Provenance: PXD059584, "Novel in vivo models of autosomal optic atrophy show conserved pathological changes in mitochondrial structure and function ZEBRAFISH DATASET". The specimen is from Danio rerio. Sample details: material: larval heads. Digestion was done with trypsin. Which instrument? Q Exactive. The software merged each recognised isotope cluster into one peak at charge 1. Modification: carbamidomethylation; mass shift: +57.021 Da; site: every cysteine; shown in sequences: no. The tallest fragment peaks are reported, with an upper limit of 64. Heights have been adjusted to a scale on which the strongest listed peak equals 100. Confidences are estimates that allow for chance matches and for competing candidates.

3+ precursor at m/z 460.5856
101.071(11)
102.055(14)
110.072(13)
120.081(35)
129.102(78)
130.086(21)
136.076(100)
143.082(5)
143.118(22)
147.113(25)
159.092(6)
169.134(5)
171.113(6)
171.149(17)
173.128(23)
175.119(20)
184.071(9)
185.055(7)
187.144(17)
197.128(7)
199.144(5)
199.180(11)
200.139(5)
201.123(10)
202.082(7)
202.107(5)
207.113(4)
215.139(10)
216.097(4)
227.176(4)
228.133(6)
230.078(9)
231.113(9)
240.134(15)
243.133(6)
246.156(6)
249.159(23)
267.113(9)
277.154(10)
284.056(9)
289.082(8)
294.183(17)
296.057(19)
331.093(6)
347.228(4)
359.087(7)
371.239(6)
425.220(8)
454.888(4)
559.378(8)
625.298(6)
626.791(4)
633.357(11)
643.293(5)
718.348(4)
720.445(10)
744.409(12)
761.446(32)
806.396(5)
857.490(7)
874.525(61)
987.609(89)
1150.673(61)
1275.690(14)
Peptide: NDYLLSFRPVR (prob. 99%)
PTMs: none; Molecular formula: C63H98N18O17; Monoisotopic mass: 1378.7357 Da; Precursor mass error: -0.6 ppm; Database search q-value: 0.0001; Source protein: Beta-crystallin B1 (crybb1l1, E7F8M1); Position in protein: 104-114; Species: Danio rerio; Observed mass: 1378.735 Da
Peaks accounted for:
101.071(11) (none)
102.055(14) (none)
110.072(13) (none)
120.081(35) (imm F)
129.102(78) (none)
130.086(21) (none)
136.076(100) (imm Y)
143.082(5) (none)
143.118(22) (none)
147.113(25) (none)
159.092(6) (none)
169.134(5) (PV-CO internal)
171.113(6) (none)
171.149(17) (none)
173.128(23) (LS-CO internal)
175.119(20) (y1)
184.071(9) (none)
185.055(7) (none)
187.144(17) (none)
197.128(7) (PV internal)
199.144(5) (none)
199.180(11) (LL-CO internal)
200.139(5) (none)
201.123(10) (LS internal)
202.082(7) (a2)
202.107(5) (none)
207.113(4) (none)
215.139(10) (none)
216.097(4) (none)
227.176(4) (LL internal)
228.133(6) (none)
230.078(9) (b2)
231.113(9) (none)
240.134(15) (none)
243.133(6) (none)
246.156(6) (none)
249.159(23) (YL-CO internal)
267.113(9) (none)
277.154(10) (YL internal)
284.056(9) (none)
289.082(8) (none)
294.183(17) (none)
296.057(19) (none)
331.093(6) (none)
347.228(4) (none)
359.087(7) (none)
371.239(6) (y3)
425.220(8) (none)
454.888(4) (none)
559.378(8) (none)
625.298(6) (none)
626.791(4) (none)
633.357(11) (y10++)
643.293(5) (none)
718.348(4) (none)
720.445(10) (none)
744.409(12) (y6-NH3)
761.446(32) (y6)
806.396(5) (none)
857.490(7) (y7-NH3)
874.525(61) (y7)
987.609(89) (y8)
1150.673(61) (y9)
1275.690(14) (none)